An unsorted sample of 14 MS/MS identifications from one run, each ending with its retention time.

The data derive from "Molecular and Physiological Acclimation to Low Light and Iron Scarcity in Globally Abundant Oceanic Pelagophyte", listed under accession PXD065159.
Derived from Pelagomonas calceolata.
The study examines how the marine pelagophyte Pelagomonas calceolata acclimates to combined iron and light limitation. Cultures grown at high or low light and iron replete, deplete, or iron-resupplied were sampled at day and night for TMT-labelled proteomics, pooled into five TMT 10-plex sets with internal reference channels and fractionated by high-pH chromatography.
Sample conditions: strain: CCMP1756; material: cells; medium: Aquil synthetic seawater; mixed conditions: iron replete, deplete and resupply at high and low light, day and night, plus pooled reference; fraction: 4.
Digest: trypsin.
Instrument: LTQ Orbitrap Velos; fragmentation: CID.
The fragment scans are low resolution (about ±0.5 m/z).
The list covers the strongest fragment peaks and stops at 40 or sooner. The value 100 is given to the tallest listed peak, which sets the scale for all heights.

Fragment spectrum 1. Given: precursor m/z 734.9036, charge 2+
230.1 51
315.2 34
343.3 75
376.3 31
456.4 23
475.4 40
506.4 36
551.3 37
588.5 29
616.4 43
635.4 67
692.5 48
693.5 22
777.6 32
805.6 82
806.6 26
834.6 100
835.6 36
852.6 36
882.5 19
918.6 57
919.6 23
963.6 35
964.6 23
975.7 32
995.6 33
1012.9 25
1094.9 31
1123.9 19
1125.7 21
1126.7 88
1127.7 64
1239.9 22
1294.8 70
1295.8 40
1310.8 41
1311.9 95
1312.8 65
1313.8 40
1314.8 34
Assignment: [TMT6plex]-LYEGLIGFGDR
Reliability: very high
Could also be: none close
Fragment ions:
230.1 51 n/a
315.2 34 a1+
343.3 75 b1+
376.3 31 n/a
456.4 23 n/a
475.4 40 n/a
506.4 36 b2+
551.3 37 y5+
588.5 29 n/a
616.4 43 n/a
635.4 67 b3+
692.5 48 b4+
693.5 22 b4+ isotope
777.6 32 y7+
805.6 82 b5+
806.6 26 b5+ isotope
834.6 100 y8+
835.6 36 y8+ isotope
852.6 36 n/a
882.5 19 n/a
918.6 57 b6+
919.6 23 b6+ isotope
963.6 35 y9+
964.6 23 y9+ isotope
975.7 32 b7+
995.6 33 n/a
1012.9 25 n/a
1094.9 31 n/a
1123.9 19 n/a
1125.7 21 n/a
1126.7 88 y10+
1127.7 64 y10+ isotope
1239.9 22 n/a
1294.8 70 b10+
1295.8 40 b10+ isotope
1310.8 41 n/a
1311.9 95 n/a
1312.8 65 n/a
1313.8 40 n/a
1314.8 34 n/a
tR = 66.2 min

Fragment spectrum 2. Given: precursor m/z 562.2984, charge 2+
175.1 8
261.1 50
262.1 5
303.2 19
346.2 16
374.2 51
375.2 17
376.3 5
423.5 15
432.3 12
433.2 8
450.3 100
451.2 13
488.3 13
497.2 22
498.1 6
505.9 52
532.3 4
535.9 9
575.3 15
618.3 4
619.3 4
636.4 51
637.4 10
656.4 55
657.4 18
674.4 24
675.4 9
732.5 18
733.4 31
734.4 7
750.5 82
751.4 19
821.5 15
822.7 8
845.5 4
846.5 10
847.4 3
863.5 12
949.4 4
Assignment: [Acetyl]-AFLNSVFQR
Reliability: very high
Could also be: none close
Fragment ions:
175.1 8 y1+
261.1 50 b2+
262.1 5 n/a
303.2 19 y2+
346.2 16 a3+
374.2 51 b3+
375.2 17 b3+ isotope
376.3 5 n/a
423.5 15 y7-H2O++
432.3 12 y7++ or y3-H2O+
433.2 8 n/a
450.3 100 y3+
451.2 13 y3+ isotope
488.3 13 b4+
497.2 22 n/a
498.1 6 n/a
505.9 52 y8++
532.3 4 y4-NH3+
535.9 9 n/a
575.3 15 b5+
618.3 4 y5-H2O+
619.3 4 n/a
636.4 51 y5+
637.4 10 y5+ isotope
656.4 55 b6-H2O+
657.4 18 n/a
674.4 24 b6+
675.4 9 b6+ isotope
732.5 18 y6-H2O+
733.4 31 y6-NH3+
734.4 7 y6-NH3+ isotope
750.5 82 y6+
751.4 19 y6+ isotope
821.5 15 b7+
822.7 8 n/a
845.5 4 y7-H2O+
846.5 10 y7-NH3+
847.4 3 y7-NH3+ isotope
863.5 12 y7+
949.4 4 b8+
tR = 73.4 min

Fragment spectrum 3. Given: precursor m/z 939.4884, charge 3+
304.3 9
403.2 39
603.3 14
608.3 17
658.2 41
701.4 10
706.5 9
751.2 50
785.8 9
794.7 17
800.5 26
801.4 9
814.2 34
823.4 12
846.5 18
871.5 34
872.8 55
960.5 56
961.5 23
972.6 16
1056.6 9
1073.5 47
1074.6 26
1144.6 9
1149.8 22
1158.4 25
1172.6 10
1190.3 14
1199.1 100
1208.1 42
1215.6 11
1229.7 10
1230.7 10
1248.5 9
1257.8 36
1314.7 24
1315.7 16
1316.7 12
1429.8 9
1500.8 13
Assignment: [TMT6plex]-VSLGDVATGDAVDASGVLNDQTVVER
Reliability: very high
Could also be: none close
Fragment ions:
304.3 9 y2+
403.2 39 y3+
603.3 14 y5+
608.3 17 b11++
658.2 41 n/a
701.4 10 b5+
706.5 9 b13-H2O++
751.2 50 b14++
785.8 9 n/a
794.7 17 b15++
800.5 26 b6+
801.4 9 n/a
814.2 34 b16-H2O++
823.4 12 b16++
846.5 18 y7+
871.5 34 b7+
872.8 55 b17++
960.5 56 y8+
961.5 23 y8+ isotope
972.6 16 b8+
1056.6 9 y9-NH3+
1073.5 47 y9+
1074.6 26 y9+ isotope
1144.6 9 b10+
1149.8 22 n/a
1158.4 25 b22++
1172.6 10 y10+
1190.3 14 n/a
1199.1 100 n/a
1208.1 42 n/a
1215.6 11 b11+
1229.7 10 y11+
1230.7 10 y11+ isotope
1248.5 9 n/a
1257.8 36 n/a
1314.7 24 b12+
1315.7 16 b12+ isotope
1316.7 12 y12+
1429.8 9 b13+
1500.8 13 b14+
tR = 63.5 min

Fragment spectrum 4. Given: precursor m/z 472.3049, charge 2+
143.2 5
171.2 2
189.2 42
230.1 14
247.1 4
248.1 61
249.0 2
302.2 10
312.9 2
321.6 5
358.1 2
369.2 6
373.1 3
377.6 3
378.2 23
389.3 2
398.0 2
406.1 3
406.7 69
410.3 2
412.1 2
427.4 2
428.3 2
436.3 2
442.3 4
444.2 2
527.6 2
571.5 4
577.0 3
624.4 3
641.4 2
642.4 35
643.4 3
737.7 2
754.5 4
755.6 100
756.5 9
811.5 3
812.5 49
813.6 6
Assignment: [TMT6plex]-LVEALGL
Reliability: very high
Could also be: none close
Fragment ions:
143.2 5 n/a
171.2 2 n/a
189.2 42 y2+
230.1 14 n/a
247.1 4 n/a
248.1 61 n/a
249.0 2 n/a
302.2 10 y3+
312.9 2 n/a
321.6 5 n/a
358.1 2 n/a
369.2 6 n/a
373.1 3 y4+
377.6 3 n/a
378.2 23 n/a
389.3 2 n/a
398.0 2 n/a
406.1 3 n/a
406.7 69 n/a
410.3 2 n/a
412.1 2 n/a
427.4 2 n/a
428.3 2 n/a
436.3 2 n/a
442.3 4 b2+
444.2 2 n/a
527.6 2 n/a
571.5 4 b3+
577.0 3 n/a
624.4 3 b4-H2O+
641.4 2 n/a
642.4 35 b4+
643.4 3 b4+ isotope
737.7 2 n/a
754.5 4 n/a
755.6 100 b5+
756.5 9 b5+ isotope
811.5 3 n/a
812.5 49 b6+
813.6 6 b6+ isotope
tR = 74.0 min

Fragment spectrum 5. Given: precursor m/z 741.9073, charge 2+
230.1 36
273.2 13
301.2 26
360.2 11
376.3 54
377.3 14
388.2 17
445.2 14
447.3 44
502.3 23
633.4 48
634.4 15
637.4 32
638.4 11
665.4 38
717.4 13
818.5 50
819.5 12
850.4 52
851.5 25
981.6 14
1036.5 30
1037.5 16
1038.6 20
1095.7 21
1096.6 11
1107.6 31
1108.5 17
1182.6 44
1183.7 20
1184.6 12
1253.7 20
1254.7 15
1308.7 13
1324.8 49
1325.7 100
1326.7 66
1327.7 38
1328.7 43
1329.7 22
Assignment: [TMT6plex]-ASGGYGQWAK[TMT6plex]
Reliability: very high
Could also be: none close
Fragment ions:
230.1 36 n/a
273.2 13 a1+
301.2 26 b1+
360.2 11 a2+
376.3 54 y1+
377.3 14 y1+ isotope
388.2 17 b2+
445.2 14 b3+
447.3 44 y2+
502.3 23 b4+
633.4 48 y3+
634.4 15 y3+ isotope
637.4 32 n/a
638.4 11 n/a
665.4 38 b5+
717.4 13 n/a
818.5 50 y5+
819.5 12 y5+ isotope
850.4 52 b7+
851.5 25 b7+ isotope
981.6 14 y6+
1036.5 30 b8+
1037.5 16 b8+ isotope
1038.6 20 y7+
1095.7 21 y8+
1096.6 11 y8+ isotope
1107.6 31 b9+
1108.5 17 b9+ isotope
1182.6 44 y9+
1183.7 20 y9+ isotope
1184.6 12 n/a
1253.7 20 n/a
1254.7 15 n/a
1308.7 13 n/a
1324.8 49 n/a
1325.7 100 n/a
1326.7 66 n/a
1327.7 38 n/a
1328.7 43 n/a
1329.7 22 n/a
tR = 46.1 min

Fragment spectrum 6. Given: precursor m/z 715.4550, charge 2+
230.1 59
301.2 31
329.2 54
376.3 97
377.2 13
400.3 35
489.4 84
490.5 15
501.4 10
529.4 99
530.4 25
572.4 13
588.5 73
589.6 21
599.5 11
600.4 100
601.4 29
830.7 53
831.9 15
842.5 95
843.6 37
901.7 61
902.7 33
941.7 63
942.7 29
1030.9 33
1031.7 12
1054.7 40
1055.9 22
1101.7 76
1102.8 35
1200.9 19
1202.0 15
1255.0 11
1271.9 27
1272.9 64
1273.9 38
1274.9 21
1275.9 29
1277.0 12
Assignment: [TMT6plex]-VAEALEVLK[TMT6plex]
Reliability: very high
Could also be: none close
Fragment ions:
230.1 59 n/a
301.2 31 a1+
329.2 54 b1+
376.3 97 y1+
377.2 13 y1+ isotope
400.3 35 b2+
489.4 84 y2+
490.5 15 y2+ isotope
501.4 10 a3+
529.4 99 b3+
530.4 25 b3+ isotope
572.4 13 a4+
588.5 73 y3+
589.6 21 y3+ isotope
599.5 11 n/a
600.4 100 b4+
601.4 29 b4+ isotope
830.7 53 y5+
831.9 15 y5+ isotope
842.5 95 b6+
843.6 37 b6+ isotope
901.7 61 y6+
902.7 33 y6+ isotope
941.7 63 b7+
942.7 29 b7+ isotope
1030.9 33 n/a
1031.7 12 n/a
1054.7 40 b8+
1055.9 22 n/a
1101.7 76 y8+
1102.8 35 y8+ isotope
1200.9 19 n/a
1202.0 15 n/a
1255.0 11 n/a
1271.9 27 n/a
1272.9 64 n/a
1273.9 38 n/a
1274.9 21 n/a
1275.9 29 n/a
1277.0 12 n/a
tR = 64.5 min

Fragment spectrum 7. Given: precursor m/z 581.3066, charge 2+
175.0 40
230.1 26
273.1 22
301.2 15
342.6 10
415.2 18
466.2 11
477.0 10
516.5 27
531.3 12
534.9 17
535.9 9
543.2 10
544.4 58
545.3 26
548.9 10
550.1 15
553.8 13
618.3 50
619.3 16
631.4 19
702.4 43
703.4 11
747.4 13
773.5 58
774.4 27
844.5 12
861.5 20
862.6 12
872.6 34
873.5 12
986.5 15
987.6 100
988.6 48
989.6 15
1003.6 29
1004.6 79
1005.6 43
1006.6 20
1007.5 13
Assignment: [TMT6plex]-ANESAAVDR
Reliability: very high
Could also be: none close
Fragment ions:
175.0 40 y1+
230.1 26 n/a
273.1 22 n/a
301.2 15 b1+
342.6 10 n/a
415.2 18 b2+
466.2 11 n/a
477.0 10 n/a
516.5 27 a3+
531.3 12 y5+
534.9 17 n/a
535.9 9 n/a
543.2 10 n/a
544.4 58 b3+
545.3 26 b3+ isotope
548.9 10 n/a
550.1 15 n/a
553.8 13 n/a
618.3 50 y6+
619.3 16 y6+ isotope
631.4 19 b4+
702.4 43 b5+
703.4 11 b5+ isotope
747.4 13 y7+
773.5 58 b6+
774.4 27 b6+ isotope
844.5 12 y8-NH3+
861.5 20 y8+
862.6 12 y8+ isotope
872.6 34 b7+
873.5 12 b7+ isotope
986.5 15 n/a
987.6 100 b8+
988.6 48 b8+ isotope
989.6 15 n/a
1003.6 29 n/a
1004.6 79 n/a
1005.6 43 n/a
1006.6 20 n/a
1007.5 13 n/a
tR = 26.4 min

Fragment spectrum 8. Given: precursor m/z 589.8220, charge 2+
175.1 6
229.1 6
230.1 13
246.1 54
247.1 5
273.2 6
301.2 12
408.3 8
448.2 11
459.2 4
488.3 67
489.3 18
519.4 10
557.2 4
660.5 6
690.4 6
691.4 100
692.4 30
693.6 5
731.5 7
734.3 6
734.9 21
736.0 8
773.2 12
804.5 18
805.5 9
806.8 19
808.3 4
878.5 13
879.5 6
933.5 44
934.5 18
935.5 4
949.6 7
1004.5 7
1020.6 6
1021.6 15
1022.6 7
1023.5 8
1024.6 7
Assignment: [TMT6plex]-AFAGDIEAR
Reliability: very high
Could also be: none close
Fragment ions:
175.1 6 y1+
229.1 6 y2-NH3+
230.1 13 n/a
246.1 54 y2+
247.1 5 n/a
273.2 6 a1+
301.2 12 b1+
408.3 8 n/a
448.2 11 b2+
459.2 4 n/a
488.3 67 y4+
489.3 18 y4+ isotope
519.4 10 b3+
557.2 4 n/a
660.5 6 y6+
690.4 6 n/a
691.4 100 b5+
692.4 30 b5+ isotope
693.6 5 n/a
731.5 7 y7+
734.3 6 n/a
734.9 21 n/a
736.0 8 n/a
773.2 12 n/a
804.5 18 b6+
805.5 9 b6+ isotope
806.8 19 n/a
808.3 4 n/a
878.5 13 y8+
879.5 6 y8+ isotope
933.5 44 b7+
934.5 18 b7+ isotope
935.5 4 n/a
949.6 7 n/a
1004.5 7 b8+
1020.6 6 n/a
1021.6 15 n/a
1022.6 7 n/a
1023.5 8 n/a
1024.6 7 n/a
tR = 45.8 min

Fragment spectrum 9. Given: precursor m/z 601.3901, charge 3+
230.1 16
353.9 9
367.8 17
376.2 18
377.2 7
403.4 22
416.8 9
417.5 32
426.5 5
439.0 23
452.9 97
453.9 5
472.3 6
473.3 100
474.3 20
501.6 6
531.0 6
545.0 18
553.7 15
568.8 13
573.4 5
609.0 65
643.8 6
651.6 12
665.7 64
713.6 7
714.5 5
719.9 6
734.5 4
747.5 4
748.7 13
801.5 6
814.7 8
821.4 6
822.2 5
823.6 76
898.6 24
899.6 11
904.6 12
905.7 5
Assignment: [TMT6plex]-FK[TMT6plex]VAPSQLPK[TMT6plex]
Reliability: very high
Could also be: none close
Fragment ions:
230.1 16 n/a
353.9 9 n/a
367.8 17 b2++
376.2 18 y1+
377.2 7 n/a
403.4 22 n/a
416.8 9 n/a
417.5 32 b3++
426.5 5 n/a
439.0 23 n/a
452.9 97 b4++
453.9 5 n/a
472.3 6 n/a
473.3 100 y2+
474.3 20 y2+ isotope
501.6 6 b5++
531.0 6 n/a
545.0 18 b6++
553.7 15 n/a
568.8 13 n/a
573.4 5 n/a
609.0 65 b7++
643.8 6 n/a
651.6 12 n/a
665.7 64 b8++
713.6 7 y9++
714.5 5 n/a
719.9 6 n/a
734.5 4 b2+
747.5 4 n/a
748.7 13 n/a
801.5 6 y5+
814.7 8 n/a
821.4 6 n/a
822.2 5 n/a
823.6 76 n/a
898.6 24 y6+
899.6 11 y6+ isotope
904.6 12 b4+
905.7 5 b4+ isotope
tR = 49.1 min

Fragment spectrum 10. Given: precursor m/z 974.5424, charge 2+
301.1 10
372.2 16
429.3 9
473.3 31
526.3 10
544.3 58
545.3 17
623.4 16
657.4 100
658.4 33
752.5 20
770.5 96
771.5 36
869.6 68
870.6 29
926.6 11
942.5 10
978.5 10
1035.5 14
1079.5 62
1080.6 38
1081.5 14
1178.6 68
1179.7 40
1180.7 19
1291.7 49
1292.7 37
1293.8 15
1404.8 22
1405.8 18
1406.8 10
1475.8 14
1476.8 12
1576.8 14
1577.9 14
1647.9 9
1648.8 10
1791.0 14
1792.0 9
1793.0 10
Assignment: [TMT6plex]-AATALLVTPEEFVAMR
Reliability: very high
Could also be: none close
Fragment ions:
301.1 10 b1+
372.2 16 b2+
429.3 9 n/a
473.3 31 b3+
526.3 10 b4-H2O+
544.3 58 b4+
545.3 17 b4+ isotope
623.4 16 y5+
657.4 100 b5+
658.4 33 b5+ isotope
752.5 20 b6-H2O+ or y6+
770.5 96 b6+
771.5 36 b6+ isotope
869.6 68 b7+
870.6 29 b7+ isotope
926.6 11 n/a
942.5 10 n/a
978.5 10 y8+
1035.5 14 n/a
1079.5 62 y9+
1080.6 38 y9+ isotope
1081.5 14 n/a
1178.6 68 y10+
1179.7 40 y10+ isotope
1180.7 19 n/a
1291.7 49 y11+
1292.7 37 y11+ isotope
1293.8 15 n/a
1404.8 22 y12+
1405.8 18 y12+ isotope
1406.8 10 n/a
1475.8 14 y13+
1476.8 12 y13+ isotope
1576.8 14 y14+
1577.9 14 y14+ isotope
1647.9 9 y15+
1648.8 10 y15+ isotope
1791.0 14 n/a
1792.0 9 n/a
1793.0 10 n/a
tR = 71.5 min

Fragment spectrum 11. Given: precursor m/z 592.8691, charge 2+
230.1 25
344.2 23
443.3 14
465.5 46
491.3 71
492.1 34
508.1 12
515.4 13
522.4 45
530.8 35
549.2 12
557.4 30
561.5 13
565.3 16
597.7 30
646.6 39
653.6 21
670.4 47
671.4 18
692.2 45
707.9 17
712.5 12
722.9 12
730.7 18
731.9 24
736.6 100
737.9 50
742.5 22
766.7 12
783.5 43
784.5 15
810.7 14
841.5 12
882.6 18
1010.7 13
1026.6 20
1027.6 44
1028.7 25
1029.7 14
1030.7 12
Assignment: [TMT6plex]-NVNLIVQR
Reliability: very high
Could also be: none close
Fragment ions:
230.1 25 n/a
344.2 23 b1+
443.3 14 b2+
465.5 46 n/a
491.3 71 n/a
492.1 34 n/a
508.1 12 n/a
515.4 13 y4+
522.4 45 n/a
530.8 35 n/a
549.2 12 n/a
557.4 30 b3+
561.5 13 n/a
565.3 16 n/a
597.7 30 n/a
646.6 39 n/a
653.6 21 n/a
670.4 47 b4+
671.4 18 b4+ isotope
692.2 45 n/a
707.9 17 n/a
712.5 12 n/a
722.9 12 n/a
730.7 18 n/a
731.9 24 n/a
736.6 100 n/a
737.9 50 n/a
742.5 22 y6+
766.7 12 n/a
783.5 43 b5+
784.5 15 b5+ isotope
810.7 14 n/a
841.5 12 y7+
882.6 18 b6+
1010.7 13 b7+
1026.6 20 n/a
1027.6 44 n/a
1028.7 25 n/a
1029.7 14 n/a
1030.7 12 n/a
tR = 47.3 min

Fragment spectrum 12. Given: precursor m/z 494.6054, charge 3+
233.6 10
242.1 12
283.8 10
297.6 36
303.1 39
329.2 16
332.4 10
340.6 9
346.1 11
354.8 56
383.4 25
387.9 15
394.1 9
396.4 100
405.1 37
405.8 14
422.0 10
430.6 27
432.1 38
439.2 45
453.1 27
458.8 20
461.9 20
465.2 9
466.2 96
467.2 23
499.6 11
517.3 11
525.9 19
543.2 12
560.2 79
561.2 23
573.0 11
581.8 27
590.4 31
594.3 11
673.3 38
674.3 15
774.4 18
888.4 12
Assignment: [TMT6plex]-VHQNTLQEQR
Reliability: very high
Could also be: none close
Fragment ions:
233.6 10 b2++
242.1 12 n/a
283.8 10 n/a
297.6 36 b3++
303.1 39 y2+
329.2 16 b1+
332.4 10 n/a
340.6 9 n/a
346.1 11 n/a
354.8 56 b4++
383.4 25 n/a
387.9 15 y6++
394.1 9 n/a
396.4 100 b5-H2O++
405.1 37 b5++
405.8 14 n/a
422.0 10 n/a
430.6 27 n/a
432.1 38 y3+
439.2 45 n/a
453.1 27 n/a
458.8 20 n/a
461.9 20 b6++
465.2 9 n/a
466.2 96 b2+
467.2 23 b2+ isotope
499.6 11 n/a
517.3 11 n/a
525.9 19 b7++
543.2 12 y4-NH3+
560.2 79 y4+
561.2 23 y4+ isotope
573.0 11 n/a
581.8 27 n/a
590.4 31 b8++
594.3 11 b3+
673.3 38 y5+
674.3 15 y5+ isotope
774.4 18 y6+
888.4 12 y7+
tR = 27.2 min

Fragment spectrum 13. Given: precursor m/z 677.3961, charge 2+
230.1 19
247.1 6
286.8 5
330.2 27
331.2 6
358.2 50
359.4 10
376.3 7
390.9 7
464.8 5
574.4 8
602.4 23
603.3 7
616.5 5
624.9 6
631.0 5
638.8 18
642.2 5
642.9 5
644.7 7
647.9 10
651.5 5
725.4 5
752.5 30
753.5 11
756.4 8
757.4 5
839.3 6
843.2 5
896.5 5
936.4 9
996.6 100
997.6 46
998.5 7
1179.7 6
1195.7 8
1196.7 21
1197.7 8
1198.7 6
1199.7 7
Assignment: [TMT6plex]-QPFPGPGLGVR
Reliability: high
Could also be: none close
Fragment ions:
230.1 19 n/a
247.1 6 n/a
286.8 5 n/a
330.2 27 a1+
331.2 6 y3+
358.2 50 b1+
359.4 10 b1+ isotope
376.3 7 n/a
390.9 7 n/a
464.8 5 n/a
574.4 8 a3+
602.4 23 b3+
603.3 7 b3+ isotope
616.5 5 n/a
624.9 6 n/a
631.0 5 n/a
638.8 18 n/a
642.2 5 n/a
642.9 5 n/a
644.7 7 n/a
647.9 10 n/a
651.5 5 n/a
725.4 5 n/a
752.5 30 y8+
753.5 11 y8+ isotope
756.4 8 b5+
757.4 5 b5+ isotope
839.3 6 n/a
843.2 5 n/a
896.5 5 n/a
936.4 9 n/a
996.6 100 y10+
997.6 46 y10+ isotope
998.5 7 n/a
1179.7 6 b10+
1195.7 8 n/a
1196.7 21 n/a
1197.7 8 n/a
1198.7 6 n/a
1199.7 7 n/a
tR = 51.5 min

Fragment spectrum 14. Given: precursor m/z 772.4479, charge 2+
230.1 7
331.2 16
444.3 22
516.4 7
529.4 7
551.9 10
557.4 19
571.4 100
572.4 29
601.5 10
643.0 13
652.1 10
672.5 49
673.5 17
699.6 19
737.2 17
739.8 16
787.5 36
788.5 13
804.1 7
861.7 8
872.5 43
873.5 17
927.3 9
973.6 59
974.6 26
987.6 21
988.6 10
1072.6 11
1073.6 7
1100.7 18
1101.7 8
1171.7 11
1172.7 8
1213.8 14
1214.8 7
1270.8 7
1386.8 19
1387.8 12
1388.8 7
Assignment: [TMT6plex]-TLIDDADVVVVR
Reliability: very high
Could also be: none close
Fragment ions:
230.1 7 n/a
331.2 16 b1+
444.3 22 b2+
516.4 7 n/a
529.4 7 a3+
551.9 10 n/a
557.4 19 b3+
571.4 100 y5+
572.4 29 y5+ isotope
601.5 10 n/a
643.0 13 n/a
652.1 10 n/a
672.5 49 b4+
673.5 17 b4+ isotope
699.6 19 n/a
737.2 17 n/a
739.8 16 n/a
787.5 36 b5+
788.5 13 b5+ isotope
804.1 7 n/a
861.7 8 n/a
872.5 43 y8+
873.5 17 y8+ isotope
927.3 9 n/a
973.6 59 b7+
974.6 26 b7+ isotope
987.6 21 y9+
988.6 10 y9+ isotope
1072.6 11 b8+
1073.6 7 b8+ isotope
1100.7 18 y10+
1101.7 8 y10+ isotope
1171.7 11 b9+
1172.7 8 b9+ isotope
1213.8 14 y11+
1214.8 7 y11+ isotope
1270.8 7 b10+
1386.8 19 n/a
1387.8 12 n/a
1388.8 7 n/a
tR = 60.6 min